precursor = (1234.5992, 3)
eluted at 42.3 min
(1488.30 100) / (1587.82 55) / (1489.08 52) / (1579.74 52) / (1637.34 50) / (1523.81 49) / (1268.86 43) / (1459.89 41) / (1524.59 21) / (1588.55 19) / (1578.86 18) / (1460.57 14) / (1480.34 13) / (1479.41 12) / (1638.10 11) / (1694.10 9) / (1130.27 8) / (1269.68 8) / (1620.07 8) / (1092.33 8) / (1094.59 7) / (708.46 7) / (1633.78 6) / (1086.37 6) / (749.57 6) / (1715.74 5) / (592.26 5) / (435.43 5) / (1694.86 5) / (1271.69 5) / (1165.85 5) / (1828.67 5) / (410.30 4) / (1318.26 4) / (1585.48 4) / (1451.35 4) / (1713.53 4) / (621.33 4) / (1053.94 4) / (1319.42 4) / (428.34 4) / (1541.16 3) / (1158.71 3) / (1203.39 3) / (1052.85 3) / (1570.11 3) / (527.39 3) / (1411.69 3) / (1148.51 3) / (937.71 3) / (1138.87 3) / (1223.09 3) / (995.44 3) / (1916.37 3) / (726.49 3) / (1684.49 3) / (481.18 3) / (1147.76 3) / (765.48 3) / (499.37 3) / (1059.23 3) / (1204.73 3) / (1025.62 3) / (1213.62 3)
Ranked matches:
* AGSVLVQAGPWVGYEQANC(+57.02)KGEQFVFEKGEYPR with an M+1 precursor: 90%
Calculated mass: 3699.7780 Da
Organism: Rattus norvegicus
Precursor neutral mass: 3700.776 Da (M+1 peak)
Fragment ions: 435.43 y3, 621.33 y5, 749.57 y6, 1025.62 y8, 1271.69 y10, 1158.71 y19++, 1268.86 y21++, 1318.26 y22++, 1459.89 y24++, 1488.30 y25++, 1523.81 y26++, 1587.82 y27++, 1637.34 y28++, 1694.10 y29++, 428.34 b5, 527.39 b6, 726.49 b8, 1633.78 b30++, 1479.41 y25-H2O++, 1578.86 y27-H2O++, 410.30 b5-H2O, 708.46 b8-H2O, 1147.76 b12-H2O, 1148.51 b12-NH3, 499.37 a6

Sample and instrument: Taxon: Rattus norvegicus. Sample details: strain: Brown Norway; material: retina. The peptides result from digestion with trypsin. MS used: LTQ Orbitrap Velos. Low-resolution MS/MS; allow 0.5 m/z on fragment masses.